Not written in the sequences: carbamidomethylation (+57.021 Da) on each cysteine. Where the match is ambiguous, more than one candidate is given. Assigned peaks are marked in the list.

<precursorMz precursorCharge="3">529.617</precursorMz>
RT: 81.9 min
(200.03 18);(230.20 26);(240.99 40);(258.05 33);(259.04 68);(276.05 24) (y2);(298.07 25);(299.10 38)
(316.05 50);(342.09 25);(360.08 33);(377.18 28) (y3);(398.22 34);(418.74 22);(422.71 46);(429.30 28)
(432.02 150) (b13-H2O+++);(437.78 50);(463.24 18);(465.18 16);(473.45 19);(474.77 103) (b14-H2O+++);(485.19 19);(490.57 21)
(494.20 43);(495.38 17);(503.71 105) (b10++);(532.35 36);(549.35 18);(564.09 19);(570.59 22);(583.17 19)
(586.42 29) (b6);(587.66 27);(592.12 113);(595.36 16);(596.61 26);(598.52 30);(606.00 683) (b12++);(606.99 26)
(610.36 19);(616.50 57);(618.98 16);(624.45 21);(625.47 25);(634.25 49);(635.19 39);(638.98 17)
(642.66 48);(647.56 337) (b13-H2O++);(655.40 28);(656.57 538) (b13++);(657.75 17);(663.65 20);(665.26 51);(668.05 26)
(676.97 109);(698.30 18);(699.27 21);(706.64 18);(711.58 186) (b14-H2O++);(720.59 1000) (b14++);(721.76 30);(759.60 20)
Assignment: AKAAMILHGLGFTQE
ID confidence: 99%
Competing matches: n/a
PTMs: none
Chemical formula: C71H115N19O20S
Explained intensity: 65%
Bond coverage: 5 of 14
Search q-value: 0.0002
Protein: Uncharacterized ABC transporter ATP-binding protein C16H5.08c (SPBC16H5.08c, O42943)
Position in protein: 198-212
Precursor neutral mass: 1585.829 Da

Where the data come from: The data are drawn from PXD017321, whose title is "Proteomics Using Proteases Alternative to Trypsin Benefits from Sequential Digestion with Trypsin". The sample was prepared from Schizosaccharomyces pombe OY26. Conditions of this sample: strain: oy26; material: whole cell lysate; extract: in-gel digest with GluC. Digestion: Glu-C. MS2 spectra: CID, acquired on LTQ Orbitrap Elite. Expect fragment mass errors of up to 0.5 m/z.